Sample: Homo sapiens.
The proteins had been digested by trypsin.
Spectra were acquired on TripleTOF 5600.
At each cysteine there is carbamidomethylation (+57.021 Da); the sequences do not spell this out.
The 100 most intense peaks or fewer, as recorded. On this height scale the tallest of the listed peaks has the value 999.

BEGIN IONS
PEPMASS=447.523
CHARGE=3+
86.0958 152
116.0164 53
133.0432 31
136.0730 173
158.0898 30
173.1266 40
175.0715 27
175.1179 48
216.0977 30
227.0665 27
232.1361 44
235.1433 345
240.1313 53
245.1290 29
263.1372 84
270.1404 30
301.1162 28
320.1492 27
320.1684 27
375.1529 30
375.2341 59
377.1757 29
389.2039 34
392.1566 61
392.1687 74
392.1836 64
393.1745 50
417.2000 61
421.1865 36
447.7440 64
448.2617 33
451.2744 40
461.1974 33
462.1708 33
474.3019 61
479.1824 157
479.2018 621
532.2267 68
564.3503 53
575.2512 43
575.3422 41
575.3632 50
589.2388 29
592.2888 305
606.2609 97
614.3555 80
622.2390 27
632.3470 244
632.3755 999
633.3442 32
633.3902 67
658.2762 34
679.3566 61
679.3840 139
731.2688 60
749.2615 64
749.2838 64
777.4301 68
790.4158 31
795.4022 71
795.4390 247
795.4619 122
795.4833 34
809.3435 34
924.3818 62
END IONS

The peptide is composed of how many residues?
It has 12 residues.

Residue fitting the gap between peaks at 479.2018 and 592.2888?
Between the peaks lies a gap of 113.0870, matching leucine or isoleucine (L/I), for which the residue mass is 113.0841.

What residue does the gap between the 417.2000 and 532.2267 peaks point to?
A residue mass of 115.0269, that of aspartate (D), matches the observed gap of 115.0267.

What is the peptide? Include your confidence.
1. SSLEDGCLSCGR (prob. 99%)

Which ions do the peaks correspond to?
175.1179 (y1), 232.1361 (y2), 392.1687 (y3), 479.2018 (y4), 592.2888 (y5), 809.3435 (y7), 924.3818 (y8), 175.0715 (b2), 417.2000 (b4), 532.2267 (b5), 589.2388 (b6), 749.2838 (b7), 158.0898 (y1-17), 461.1974 (y4-18), 462.1708 (y4-17), 575.2512 (y5-17), 270.1404 (b3-18), 731.2688 (b7-18), 389.2039 (a4), 86.0958 (immonium L/I), 133.0432 (immonium C(cam))